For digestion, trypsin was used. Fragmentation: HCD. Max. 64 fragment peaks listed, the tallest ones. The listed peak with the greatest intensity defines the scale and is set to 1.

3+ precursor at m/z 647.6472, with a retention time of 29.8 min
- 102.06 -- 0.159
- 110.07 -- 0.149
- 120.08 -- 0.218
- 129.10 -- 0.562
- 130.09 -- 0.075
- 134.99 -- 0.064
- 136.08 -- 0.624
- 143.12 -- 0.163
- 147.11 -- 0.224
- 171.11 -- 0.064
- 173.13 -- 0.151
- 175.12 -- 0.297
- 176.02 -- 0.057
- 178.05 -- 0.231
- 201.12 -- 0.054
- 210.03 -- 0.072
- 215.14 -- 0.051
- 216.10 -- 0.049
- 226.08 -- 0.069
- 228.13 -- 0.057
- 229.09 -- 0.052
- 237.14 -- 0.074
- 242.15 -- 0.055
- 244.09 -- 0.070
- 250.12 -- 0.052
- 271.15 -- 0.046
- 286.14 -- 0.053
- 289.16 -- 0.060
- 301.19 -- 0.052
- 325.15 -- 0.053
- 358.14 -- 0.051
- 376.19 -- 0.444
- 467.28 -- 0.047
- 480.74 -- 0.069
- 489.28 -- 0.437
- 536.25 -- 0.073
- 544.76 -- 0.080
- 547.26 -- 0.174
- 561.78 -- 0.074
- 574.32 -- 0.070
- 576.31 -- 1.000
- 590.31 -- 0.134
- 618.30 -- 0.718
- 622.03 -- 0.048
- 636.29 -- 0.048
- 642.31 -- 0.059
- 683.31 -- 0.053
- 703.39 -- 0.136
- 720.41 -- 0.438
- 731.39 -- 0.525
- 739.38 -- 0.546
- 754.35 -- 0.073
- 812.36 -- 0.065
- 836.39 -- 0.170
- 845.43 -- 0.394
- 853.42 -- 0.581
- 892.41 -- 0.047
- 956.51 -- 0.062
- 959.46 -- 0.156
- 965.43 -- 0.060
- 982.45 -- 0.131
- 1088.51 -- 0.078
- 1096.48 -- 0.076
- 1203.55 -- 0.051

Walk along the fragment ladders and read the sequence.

The 3+ precursor at m/z 647.6472 corresponds to a neutral mass of 1939.920 Da.

The y series is read from the C-terminus and starts from water plus a proton (19.018):
y1 175.12: +156.10 = R
y2 289.16: +114.04 = N
y3 376.19: +87.03 = S
y4 489.28: +113.09 = L/I
y5 576.31: +87.03 = S
y6 739.38: +163.07 = Y
y7 853.42: +114.04 = N
y8 982.45: +129.03 = E
The gap from the last y ion to the whole peptide (MH+) is 958.48, which corresponds to an unassigned stretch

b series (read from the N-terminus; start 1.007, a proton):
b2 271.15: +270.14 = a gap that fits N + R (order open)
b4 547.26: +276.11 = a gap that fits E + F (order open)
b5 618.30: +71.04 = A
b6 731.39: +113.09 = L/I
b7 845.43: +114.04 = N
b8 959.46: +114.03 = N
b9 1088.51: +129.05 = E

Result: {270.14}{276.11}ALNNENYSLSNR, incomplete where a mass is shown. Each L may be isoleucine.

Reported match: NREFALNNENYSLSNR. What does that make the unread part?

The gap of 270.14 is NR, calculated 270.144.
The gap of 276.11 is EF, calculated 276.111.
Total: 1939.914 Da calculated, 1939.920 Da from the precursor.

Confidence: 99%
Matched peaks: 175.12 y1 | 289.16 y2 | 376.19 y3 | 489.28 y4 | 576.31 y5 | 739.38 y6 | 853.42 y7 | 982.45 y8 | 271.15 b2 | 547.26 b4 | 618.30 b5 | 731.39 b6 | 845.43 b7 | 959.46 b8 | 1088.51 b9 | 544.76 b9++ | 683.31 b11++ | 836.39 y7-NH3 | 965.43 y8-NH3 | 536.25 b9-NH3++ | 590.31 a5 | 703.39 a6 | 173.13 int(SL-CO) | 201.12 int(SL) | 216.10 int(NE-CO) | 226.08 int(NE-H2O) | 228.13 int(LN) | 229.09 int(NN) | 244.09 int(NE) | 358.14 int(NNE) | 102.06 Imm-E | 120.08 Imm-F | 136.08 Imm-Y